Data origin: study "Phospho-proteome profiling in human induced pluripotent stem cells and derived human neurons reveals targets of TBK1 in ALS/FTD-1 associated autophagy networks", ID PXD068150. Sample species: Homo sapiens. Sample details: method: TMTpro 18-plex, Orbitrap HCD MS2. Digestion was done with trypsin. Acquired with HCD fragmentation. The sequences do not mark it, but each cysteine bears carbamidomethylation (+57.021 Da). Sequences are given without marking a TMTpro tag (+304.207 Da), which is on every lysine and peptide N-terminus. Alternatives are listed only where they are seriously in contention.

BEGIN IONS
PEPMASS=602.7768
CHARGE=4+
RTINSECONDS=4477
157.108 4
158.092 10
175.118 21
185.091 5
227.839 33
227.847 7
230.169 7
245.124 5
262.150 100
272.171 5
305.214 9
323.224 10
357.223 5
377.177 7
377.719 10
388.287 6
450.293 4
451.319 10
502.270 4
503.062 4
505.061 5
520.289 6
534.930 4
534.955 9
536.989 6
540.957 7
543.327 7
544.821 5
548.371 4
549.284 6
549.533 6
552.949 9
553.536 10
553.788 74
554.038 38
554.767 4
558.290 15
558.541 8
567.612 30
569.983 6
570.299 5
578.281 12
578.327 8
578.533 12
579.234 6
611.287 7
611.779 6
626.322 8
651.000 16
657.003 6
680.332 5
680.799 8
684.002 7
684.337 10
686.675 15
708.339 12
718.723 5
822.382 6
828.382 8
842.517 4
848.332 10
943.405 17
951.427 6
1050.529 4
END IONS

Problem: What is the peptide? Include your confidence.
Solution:
  KDS[Phospho]S[Phospho]DRENPPHDSR, 0.99

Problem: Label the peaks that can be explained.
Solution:
y1-H2O: 157.108
y1-NH3: 158.092
y1: 175.118
y2-NH3: 245.124
y2: 262.150
whole tag: 305.214
y3: 377.177
precursor-H3PO4++++: 578.281
precursor-H3PO4++++ isotope: 578.533
y5: 611.287
y10++: 611.779
y6: 708.339
y7: 822.382
y8: 951.427

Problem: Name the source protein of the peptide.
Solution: Protein Jade-3 (JADE3, Q92613), residues 791 to 804.

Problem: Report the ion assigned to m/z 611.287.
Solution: Peak at m/z 611.287, assigned y5: the last 5 residues (PHDSR), charge 1+.

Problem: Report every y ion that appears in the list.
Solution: y1, y2, y3, y5, y6, y7, y8 and y10.

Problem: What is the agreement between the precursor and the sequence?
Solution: -1.4 ppm, based on a calculated m/z of 602.7777.